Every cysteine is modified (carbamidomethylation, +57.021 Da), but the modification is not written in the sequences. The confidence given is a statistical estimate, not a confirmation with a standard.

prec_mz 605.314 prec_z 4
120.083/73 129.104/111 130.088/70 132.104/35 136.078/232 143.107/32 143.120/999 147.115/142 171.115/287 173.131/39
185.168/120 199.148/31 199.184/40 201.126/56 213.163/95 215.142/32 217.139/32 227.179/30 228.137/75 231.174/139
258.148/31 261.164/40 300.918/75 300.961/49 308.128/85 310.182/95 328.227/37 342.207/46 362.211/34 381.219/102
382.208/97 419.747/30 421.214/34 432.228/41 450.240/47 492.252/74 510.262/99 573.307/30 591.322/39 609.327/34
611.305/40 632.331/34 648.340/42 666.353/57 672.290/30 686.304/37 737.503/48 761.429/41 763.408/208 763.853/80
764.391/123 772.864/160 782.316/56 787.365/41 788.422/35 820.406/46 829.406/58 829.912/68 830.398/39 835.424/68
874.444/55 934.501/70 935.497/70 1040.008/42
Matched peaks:
- 143.120: a2
- 171.115: b2
- 136.078: immonium Y
- 763.408: y7
- 772.864: y14 2+
- 147.115: y1
- 129.104: y1-H2O
- 381.219: y3
- 510.262: y4
- 382.208: y7 2+
- 310.182: y2
- 308.128: int SGY
- 763.853: y14-H2O 2+
- 228.137: b3
- 492.252: y4-H2O
- 120.083: immonium F
- 130.088: y1-NH3
- 829.912: y15 2+ iso1
- 829.406: y15 2+
- 666.353: y6
- 201.126: int LS
- 874.444: y8-NH3
- 820.406: y15-H2O 2+
- 648.340: b7
- 761.429: b8
- 199.184: int LL-CO
- 173.131: int LS-CO
- 591.322: y5-H2O
- 686.304: y12-NH3 2+
- 609.327: y5
- 421.214: int LSGY
- 258.148: int GLS
- 227.179: int LL
Ranked matches:
#1 AVGLSGYLLGVNPFDQPGVEAYK and an aluminium ion in place of three protons (+23.958 Da), position not fixed by the fragments (prob. 90%)
Precursor neutral mass: 2417.227 Da

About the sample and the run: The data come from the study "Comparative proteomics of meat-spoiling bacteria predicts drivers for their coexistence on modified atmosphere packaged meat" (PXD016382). The sample: material: bacterial cells; medium: meat simulation medium; time: exponential growth phase. The proteins were cleaved with trypsin. Instrument: Q Exactive HF-X, HCD.